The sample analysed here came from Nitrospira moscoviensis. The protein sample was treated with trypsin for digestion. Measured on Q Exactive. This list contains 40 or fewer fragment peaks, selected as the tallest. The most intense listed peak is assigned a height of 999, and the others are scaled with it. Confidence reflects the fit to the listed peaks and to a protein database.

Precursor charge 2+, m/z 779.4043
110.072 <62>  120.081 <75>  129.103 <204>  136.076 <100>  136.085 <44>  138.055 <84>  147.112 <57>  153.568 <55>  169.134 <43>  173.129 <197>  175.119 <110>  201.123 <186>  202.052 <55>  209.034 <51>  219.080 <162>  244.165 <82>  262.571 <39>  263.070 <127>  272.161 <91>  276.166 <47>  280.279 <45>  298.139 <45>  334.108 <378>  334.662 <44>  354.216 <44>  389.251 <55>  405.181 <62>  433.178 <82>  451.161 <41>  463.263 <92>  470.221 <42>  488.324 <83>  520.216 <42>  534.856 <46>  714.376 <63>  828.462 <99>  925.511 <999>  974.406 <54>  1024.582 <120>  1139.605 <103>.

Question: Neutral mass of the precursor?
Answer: (m/z − 1.00728) × 2 = 1556.794 Da.

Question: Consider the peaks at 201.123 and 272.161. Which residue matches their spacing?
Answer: Gap 71.038: alanine (A), residue mass 71.037.

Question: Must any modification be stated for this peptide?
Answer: Yes, report oxidation on M4.

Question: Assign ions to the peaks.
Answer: y1 +R 175.119, y2 +T 276.166, y3 +I 389.251, y4 +V 488.324, y7 +PQD 828.462, y8 +P 925.511, y8^2+ 463.263, y9 +V 1024.582, y10 +D 1139.605, b2 +TV 201.123, b3 +A 272.161, y6-NH3 714.376, a2 173.129, a3 244.165, internal AM[+15.9949] 219.080, internal M[+15.9949]D 263.070, internal AM[+15.9949]D 334.108, internal VAM[+15.9949]D 433.178

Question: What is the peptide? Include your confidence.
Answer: TVAM[+15.9949]DVPPQDVITR
Match probability: 99%

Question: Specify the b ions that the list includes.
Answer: b2 and b3.

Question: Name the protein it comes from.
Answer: Protein QmcA (NITMOv2_0375, A0A0K2G754), residues 66 to 79.

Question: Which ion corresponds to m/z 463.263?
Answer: The ion y8^2+ gives the peak at m/z 463.263; it corresponds to the last 8 residues (PPQDVITR), charge 2+.

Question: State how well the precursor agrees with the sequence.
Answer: We calculate m/z 779.4007, so the error is +4.6 ppm.